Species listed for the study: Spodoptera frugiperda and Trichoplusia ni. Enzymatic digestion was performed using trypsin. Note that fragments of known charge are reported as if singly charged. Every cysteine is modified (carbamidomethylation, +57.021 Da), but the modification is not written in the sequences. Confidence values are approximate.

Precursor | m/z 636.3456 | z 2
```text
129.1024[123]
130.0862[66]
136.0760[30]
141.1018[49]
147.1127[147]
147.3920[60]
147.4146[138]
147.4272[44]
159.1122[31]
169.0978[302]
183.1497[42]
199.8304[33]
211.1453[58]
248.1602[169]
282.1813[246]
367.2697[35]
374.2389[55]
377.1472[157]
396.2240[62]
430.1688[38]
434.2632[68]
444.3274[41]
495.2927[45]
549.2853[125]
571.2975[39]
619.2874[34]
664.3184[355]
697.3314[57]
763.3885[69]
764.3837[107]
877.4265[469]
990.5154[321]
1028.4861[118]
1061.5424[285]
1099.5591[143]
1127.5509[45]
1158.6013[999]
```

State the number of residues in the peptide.
12 residues.

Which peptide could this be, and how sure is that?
{"IPAINVN[Deamidated]DSVTK": 0.99}

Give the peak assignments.
147.1127 is y1, 248.1602 is y2, 434.2632 is y4, 549.2853 is y5, 664.3184 is y6, 763.3885 is y7, 877.4265 is y8, 990.5154 is y9, 1061.5424 is y10, 1158.6013 is y11, 211.1453 is b2, 282.1813 is b3, 129.1024 is y1-H2O, 130.0862 is y1-NH3, 571.2975 is y11-NH3 2+, 183.1497 is a2, 141.1018 is int. PA-CO, 169.0978 is int. PA, 396.2240 is int. PAIN, 495.2927 is int. PAINV

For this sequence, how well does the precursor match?
The calculated m/z comes out at 636.3457, for an error of -0.2 ppm.

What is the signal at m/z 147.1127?
mz=147.1127; ion=y1; description=the last residue (K), charge 1+

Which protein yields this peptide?
Adenosylhomocysteinase (LOC113493478, A0A7E5VG48, Trichoplusia ni), residues 174 to 185.

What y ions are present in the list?
y1, y2, y4, y5, y6, y7, y8, y9, y10 and y11.